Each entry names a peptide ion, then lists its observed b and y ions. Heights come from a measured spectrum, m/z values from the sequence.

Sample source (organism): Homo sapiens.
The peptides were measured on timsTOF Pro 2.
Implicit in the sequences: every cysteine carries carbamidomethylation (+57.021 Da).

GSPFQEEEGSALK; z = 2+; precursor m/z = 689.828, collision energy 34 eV
260.197  66 <y2>
331.234  20 <y3>
389.182  34 <b4>
418.266  52 <y4>
475.287  38 <y5>
517.241  93 <b5>
604.330  18 <y6>
646.283  72 <b6>
733.373  79 <y7>
862.415  67 <y8>
990.474  100 <y9>
1048.422  34 <b10>
1119.459  20 <b11>
1137.542  80 <y10>
1234.595  51 <y11>

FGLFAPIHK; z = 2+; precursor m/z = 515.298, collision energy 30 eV
284.172  43 <y2>
318.181  55 <b3>
397.256  60 <y3>
494.309  100 <y4>
565.346  39 <y5>
712.414  35 <y6>
825.498  38 <y7>
882.520  17 <y8>

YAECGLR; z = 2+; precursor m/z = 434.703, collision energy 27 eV
235.108  38 <b2>
288.203  32 <y2>
345.224  41 <y3>
505.255  62 <y4>
634.298  100 <y5>
705.335  86 <y6>

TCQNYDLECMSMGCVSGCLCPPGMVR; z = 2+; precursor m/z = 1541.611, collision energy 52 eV
405.228  70 <y3>
504.187  31 <b4>
656.355  16 <y6>
667.250  60 <b5>
782.277  100 <b6>
816.385  77 <y7>
929.470  33 <y8>
1024.404  36 <b8>
1146.522  14 <y10>
1184.435  20 <b9>
1233.554  17 <y11>
1315.475  53 <b10>
1533.548  67 <b12>
1590.569  41 <b13>

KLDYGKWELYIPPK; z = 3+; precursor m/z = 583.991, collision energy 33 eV
244.166  15 <y2>
341.218  100 <y3>
357.213  29 <b3>
454.302  68 <y4>
510.761  38 <b8++>
520.277  16 <b4>
567.303  26 <b9++>
587.337  16 <y9++>
648.835  13 <b10++>
705.377  15 <b11++>
705.393  62 <b6>
730.450  20 <y6>
891.472  56 <b7>
1020.515  16 <b8>
1045.572  32 <y8>
1133.599  35 <b9>
1296.662  33 <b10>
1409.746  96 <b11>

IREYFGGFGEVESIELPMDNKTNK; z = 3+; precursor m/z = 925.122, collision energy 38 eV
474.234  100 <y8++>
530.776  53 <y9++>
562.298  29 <b4>
578.775  49 <b10++>
595.298  18 <y10++>
604.341  49 <y5>
628.309  50 <b11++>
651.840  22 <y11++>
692.830  30 <b12++>
695.356  55 <y12++>
709.367  35 <b5>
719.368  9 <y6>
736.346  26 <b13++>
792.888  45 <b14++>
850.409  10 <y7>
857.410  57 <b15++>
913.952  24 <b16++>
947.461  24 <y8>
970.478  54 <b8>
1060.546  34 <y9>
1156.542  20 <b10>
1189.588  20 <y10>
1255.611  55 <b11>
1257.104  44 <b22++>
1302.672  12 <y11>
1314.126  95 <b23++>
1384.653  57 <b12>
1389.704  22 <y12>
1471.685  21 <b13>
1584.769  9 <b14>
1617.815  65 <y14>